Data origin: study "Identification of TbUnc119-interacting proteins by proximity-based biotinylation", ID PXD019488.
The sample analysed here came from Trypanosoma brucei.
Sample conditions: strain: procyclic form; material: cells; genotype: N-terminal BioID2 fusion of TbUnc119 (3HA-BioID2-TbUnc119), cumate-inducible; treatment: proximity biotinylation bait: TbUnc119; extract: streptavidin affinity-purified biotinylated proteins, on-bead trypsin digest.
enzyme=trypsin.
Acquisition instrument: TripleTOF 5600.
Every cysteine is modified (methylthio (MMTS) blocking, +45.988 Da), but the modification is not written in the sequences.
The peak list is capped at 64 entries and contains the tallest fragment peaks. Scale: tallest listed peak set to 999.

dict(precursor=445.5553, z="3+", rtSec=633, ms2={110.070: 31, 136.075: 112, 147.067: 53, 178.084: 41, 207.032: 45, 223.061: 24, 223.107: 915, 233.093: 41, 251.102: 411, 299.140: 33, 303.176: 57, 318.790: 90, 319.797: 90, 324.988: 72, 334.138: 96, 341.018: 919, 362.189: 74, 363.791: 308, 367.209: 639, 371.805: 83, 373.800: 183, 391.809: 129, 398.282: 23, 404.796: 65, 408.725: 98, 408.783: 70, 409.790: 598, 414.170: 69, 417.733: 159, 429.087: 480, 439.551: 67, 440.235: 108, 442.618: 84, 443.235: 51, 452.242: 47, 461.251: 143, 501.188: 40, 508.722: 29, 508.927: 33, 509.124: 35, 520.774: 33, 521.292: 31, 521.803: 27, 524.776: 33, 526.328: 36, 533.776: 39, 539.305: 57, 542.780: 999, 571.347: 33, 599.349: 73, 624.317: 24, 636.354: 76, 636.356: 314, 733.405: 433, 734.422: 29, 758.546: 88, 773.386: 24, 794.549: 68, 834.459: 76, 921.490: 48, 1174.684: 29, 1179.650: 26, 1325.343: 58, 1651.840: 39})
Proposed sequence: SYYSTPPVHGAR
Reliability: almost certain, 99%
Modified residues: none | Mass error: +1.9 ppm | Bonds covered: 9 of 11 | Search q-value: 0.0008 | Protein: Aspartate aminotransferase (Tb10.70.3710, Q38BN3) | Position in protein: 283-294 | Protein's organism: Trypanosoma brucei | Neutral mass: 1333.644 Da
Peaks accounted for: y(10)^2 (542.780), a(2) (223.107), y(7)^2 (367.209), y(7) (733.405), b(2) (251.102), y(6) (636.356), y(8)^2 (417.733), y(9)^2 (461.251), immonium Y (136.075), y(4) (440.235), y(8)-18^2 (408.725), y(8) (834.459), y(10)^3 (362.189), b(3) (414.170), p-18^3 (439.551), y(3) (303.176), y(5) (539.305), y(9) (921.490), y(9)-18^2 (452.242), b(2)-18 (233.093), y(10)-18^2 (533.776), immonium H (110.070), y(11)^2 (624.317)